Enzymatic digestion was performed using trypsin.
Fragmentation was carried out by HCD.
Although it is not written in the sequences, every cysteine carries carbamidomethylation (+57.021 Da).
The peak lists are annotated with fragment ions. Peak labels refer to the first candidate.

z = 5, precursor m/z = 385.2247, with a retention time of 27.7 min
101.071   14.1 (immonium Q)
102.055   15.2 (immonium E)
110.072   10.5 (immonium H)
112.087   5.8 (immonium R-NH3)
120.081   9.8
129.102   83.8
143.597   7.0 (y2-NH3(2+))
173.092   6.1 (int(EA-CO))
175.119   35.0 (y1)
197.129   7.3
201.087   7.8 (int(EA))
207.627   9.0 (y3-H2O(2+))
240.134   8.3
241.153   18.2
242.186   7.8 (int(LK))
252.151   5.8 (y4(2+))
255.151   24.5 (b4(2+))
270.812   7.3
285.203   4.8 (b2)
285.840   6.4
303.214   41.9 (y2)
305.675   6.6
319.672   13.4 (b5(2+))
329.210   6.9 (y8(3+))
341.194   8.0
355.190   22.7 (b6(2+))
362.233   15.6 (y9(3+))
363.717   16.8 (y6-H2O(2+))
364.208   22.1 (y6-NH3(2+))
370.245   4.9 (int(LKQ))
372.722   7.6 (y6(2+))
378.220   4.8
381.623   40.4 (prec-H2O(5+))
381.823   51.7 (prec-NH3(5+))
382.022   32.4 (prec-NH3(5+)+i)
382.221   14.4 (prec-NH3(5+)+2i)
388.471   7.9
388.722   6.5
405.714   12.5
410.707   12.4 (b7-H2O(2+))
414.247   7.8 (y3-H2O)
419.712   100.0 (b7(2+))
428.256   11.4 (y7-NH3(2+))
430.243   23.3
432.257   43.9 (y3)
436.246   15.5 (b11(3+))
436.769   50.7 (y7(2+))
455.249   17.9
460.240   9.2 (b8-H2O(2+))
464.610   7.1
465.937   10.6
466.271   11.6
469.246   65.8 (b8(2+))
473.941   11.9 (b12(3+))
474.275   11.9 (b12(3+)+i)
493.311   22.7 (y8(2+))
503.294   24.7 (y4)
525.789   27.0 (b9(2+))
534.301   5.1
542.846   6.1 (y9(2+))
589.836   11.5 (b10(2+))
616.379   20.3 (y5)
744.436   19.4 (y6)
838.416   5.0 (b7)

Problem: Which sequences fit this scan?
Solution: RKSHEAEVLKQLAEKR (99%)

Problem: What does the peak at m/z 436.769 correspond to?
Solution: m/z 436.769 is assigned as y7(2+), that is, the last 7 residues (KQLAEKR), charge 2+.

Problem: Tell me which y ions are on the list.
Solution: y1, y2, y3, y4, y5, y6, y7, y8 and y9.

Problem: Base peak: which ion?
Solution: The annotation at m/z 419.712 is b7(2+), which stands for the first 7 residues (RKSHEAE), charge 2+.